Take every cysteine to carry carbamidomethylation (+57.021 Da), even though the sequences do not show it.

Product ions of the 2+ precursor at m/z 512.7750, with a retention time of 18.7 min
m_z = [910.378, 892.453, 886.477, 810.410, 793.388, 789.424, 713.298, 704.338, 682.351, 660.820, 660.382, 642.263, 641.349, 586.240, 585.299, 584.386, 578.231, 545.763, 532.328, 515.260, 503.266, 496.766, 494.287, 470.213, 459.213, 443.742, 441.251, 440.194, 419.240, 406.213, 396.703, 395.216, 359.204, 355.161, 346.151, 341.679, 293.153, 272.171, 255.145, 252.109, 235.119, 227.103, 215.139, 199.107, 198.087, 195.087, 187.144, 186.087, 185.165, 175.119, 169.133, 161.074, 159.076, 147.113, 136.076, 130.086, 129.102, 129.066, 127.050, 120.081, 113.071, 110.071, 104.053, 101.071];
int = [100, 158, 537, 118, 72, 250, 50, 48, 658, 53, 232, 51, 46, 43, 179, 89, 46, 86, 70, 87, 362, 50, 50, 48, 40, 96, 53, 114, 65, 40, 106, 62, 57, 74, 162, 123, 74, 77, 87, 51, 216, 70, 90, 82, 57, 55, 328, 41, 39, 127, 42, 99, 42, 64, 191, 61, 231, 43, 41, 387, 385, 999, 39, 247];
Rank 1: TLQPPESPR
Assignment confidence: 0.99
Molecular formula: C44H73N13O15; Calculated monoisotopic mass: 1023.5349 Da; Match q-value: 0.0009; Source protein: Pleckstrin homology-like domain family B member 1 (PHLDB1, Q86UU1); Location: 437-445; Protein's organism: Homo sapiens; Measured neutral mass: 1023.535 Da
Annotation: 175.12: y1; 272.17: y2; 359.20: y3; 585.30: y5; 293.15: y5++; 682.35: y6; 341.68: y6++; 810.41: y7; 215.14: b2; 255.15: y2-NH3; 793.39: y7-NH3; 396.70: y7-H2O++; 187.14: a2; 101.07: imm. Q

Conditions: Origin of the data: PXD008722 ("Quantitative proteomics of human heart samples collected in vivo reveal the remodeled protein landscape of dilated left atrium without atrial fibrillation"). The sample comes from Homo sapiens. Conditions of this sample: material: right atrium biopsy; clinical group: mitral valve regurgitation; fraction: 6. The peptides result from digestion with trypsin. Tandem mass spectra were obtained on Q Exactive by means of HCD fragmentation.